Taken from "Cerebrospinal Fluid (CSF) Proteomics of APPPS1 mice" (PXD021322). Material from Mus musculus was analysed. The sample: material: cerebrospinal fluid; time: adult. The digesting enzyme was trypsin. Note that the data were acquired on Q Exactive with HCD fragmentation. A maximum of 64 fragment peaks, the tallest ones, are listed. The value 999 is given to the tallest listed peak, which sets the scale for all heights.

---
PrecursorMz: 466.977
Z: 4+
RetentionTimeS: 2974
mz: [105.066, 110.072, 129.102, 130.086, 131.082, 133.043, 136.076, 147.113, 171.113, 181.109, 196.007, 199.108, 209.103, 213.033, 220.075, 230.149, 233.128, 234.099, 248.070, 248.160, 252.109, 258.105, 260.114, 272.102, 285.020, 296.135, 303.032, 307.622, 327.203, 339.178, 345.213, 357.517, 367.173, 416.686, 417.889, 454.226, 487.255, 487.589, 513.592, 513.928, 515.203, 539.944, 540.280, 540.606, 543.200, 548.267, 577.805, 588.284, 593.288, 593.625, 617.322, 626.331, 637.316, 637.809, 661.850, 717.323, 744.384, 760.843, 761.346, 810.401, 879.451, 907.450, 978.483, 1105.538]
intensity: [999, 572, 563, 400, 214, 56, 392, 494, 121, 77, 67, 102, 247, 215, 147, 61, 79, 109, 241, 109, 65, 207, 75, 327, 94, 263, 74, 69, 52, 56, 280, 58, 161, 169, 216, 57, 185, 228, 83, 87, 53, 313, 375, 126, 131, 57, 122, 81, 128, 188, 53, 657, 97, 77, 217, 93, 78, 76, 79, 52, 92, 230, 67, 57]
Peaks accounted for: 147.113 y1 | 248.160 y2 | 345.213 y3 | 577.805 y9^2 | 626.331 y10^2 | 417.889 y10^3 | 661.850 y11^2 | 487.255 y12^3 | 539.944 y14^3 | 593.288 y15^3 | 248.070 b2 | 543.200 b5 | 272.102 b5^2 | 307.622 b6^2 | 760.843 b13^2 | 129.102 y1-18 | 130.086 y1-17 | 230.149 y2-18 | 327.203 y3-18 | 617.322 y10-18^2 | 220.075 a2 | 515.203 a5 | 171.113 PT-28 internal | 181.109 HA-28 internal | 199.108 PT internal | 209.103 HA internal | 296.135 GTH internal | 367.173 GTHA internal | 548.267 PYMR internal | 744.384 PYMRPV internal | 110.072 imm. H | 133.043 imm. C(cam) | 136.076 imm. Y | 487.589 y12^3 M+1 | 540.280 y14^3 M+1 | 593.625 y15^3 M+1 | 761.346 b13^2 M+1
Best match: SC(+57.02)GTHAPYMRPVYPTK, 0.99
Modifications: carbamidomethylation on C2; Formula: C82H125N23O23S2; Explained intensity: 68%; Bond coverage: 9 of 15; Taxon: Mus musculus; Measured neutral mass: 1863.879 Da; Order not fixed by the main ion series: G3-T4, Y8-Y13